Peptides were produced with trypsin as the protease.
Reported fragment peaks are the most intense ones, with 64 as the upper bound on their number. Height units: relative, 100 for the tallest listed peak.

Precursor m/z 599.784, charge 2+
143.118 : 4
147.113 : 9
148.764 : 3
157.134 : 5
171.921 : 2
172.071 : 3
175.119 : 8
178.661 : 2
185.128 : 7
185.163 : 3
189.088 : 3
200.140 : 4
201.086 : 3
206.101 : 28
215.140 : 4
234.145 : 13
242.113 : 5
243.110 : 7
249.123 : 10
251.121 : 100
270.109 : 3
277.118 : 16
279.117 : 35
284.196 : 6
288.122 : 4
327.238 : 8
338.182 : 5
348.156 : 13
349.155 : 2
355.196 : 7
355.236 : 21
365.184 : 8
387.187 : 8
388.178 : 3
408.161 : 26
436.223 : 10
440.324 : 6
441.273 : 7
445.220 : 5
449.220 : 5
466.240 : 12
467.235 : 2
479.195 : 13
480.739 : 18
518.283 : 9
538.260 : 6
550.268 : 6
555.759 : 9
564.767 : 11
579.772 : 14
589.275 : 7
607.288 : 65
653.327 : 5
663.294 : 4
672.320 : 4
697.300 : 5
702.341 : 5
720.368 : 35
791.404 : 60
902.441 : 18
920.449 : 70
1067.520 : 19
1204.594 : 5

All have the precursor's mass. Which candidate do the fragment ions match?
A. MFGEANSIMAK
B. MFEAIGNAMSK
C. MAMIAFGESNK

MFEAIGNAMSK, candidate B. b and y ions matched in the spectrum: 4 for A, 13 for B and 2 for C.

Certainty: very high, 99%
Peak labels: 147.113 is y1, 157.134 is internal AI-CO, 172.071 is internal GN, 185.128 is internal AI, 201.086 is internal EA, 234.145 is y2, 243.110 is internal GNA, 249.123 is internal FE-CO, 251.121 is a2, 277.118 is internal FE, 279.117 is b2, 348.156 is y3-NH3, 365.184 is y3, 408.161 is b3, 436.223 is y4, 479.195 is b4, 550.268 is y5, 589.275 is y6-H2O, 607.288 is y6, 720.368 is y7, 791.404 is y8, 902.441 is y9-H2O, 920.449 is y9, 1067.520 is y10